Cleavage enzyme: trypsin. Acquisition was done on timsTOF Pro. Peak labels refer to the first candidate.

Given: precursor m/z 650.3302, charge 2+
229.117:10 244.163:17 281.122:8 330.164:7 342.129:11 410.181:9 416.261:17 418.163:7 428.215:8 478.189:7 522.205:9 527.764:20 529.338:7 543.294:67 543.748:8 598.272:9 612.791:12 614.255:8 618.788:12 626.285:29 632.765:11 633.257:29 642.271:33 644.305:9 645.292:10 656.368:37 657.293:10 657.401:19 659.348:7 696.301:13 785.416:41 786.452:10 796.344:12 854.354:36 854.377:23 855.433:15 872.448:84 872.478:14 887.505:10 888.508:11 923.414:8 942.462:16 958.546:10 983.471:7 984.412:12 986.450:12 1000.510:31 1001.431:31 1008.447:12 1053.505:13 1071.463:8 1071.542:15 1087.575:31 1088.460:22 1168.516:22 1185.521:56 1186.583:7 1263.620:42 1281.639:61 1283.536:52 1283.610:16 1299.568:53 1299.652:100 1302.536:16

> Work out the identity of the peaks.
244.16 y2 | 543.29 y5 | 656.37 y6 | 785.42 y7 | 872.45 y8 | 1000.51 y9 | 1071.54 y10 | 1186.58 y11 | 229.12 b2 | 428.22 b4 | 942.46 b9 | 855.43 y8-17 | 983.47 y9-17 | 527.76 y10-17^2+ | 626.29 b6-18 | 854.38 b8-17 | 1299.65 prec | 330.16 internal SEI

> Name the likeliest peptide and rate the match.
LDAQSEINANPK [0.99]

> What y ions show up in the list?
y2, y5, y6, y7, y8, y9, y10 and y11.

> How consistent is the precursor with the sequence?
We calculate m/z 650.3306, so the error is -0.6 ppm.

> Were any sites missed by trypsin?
None.

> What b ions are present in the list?
b2, b4 and b9.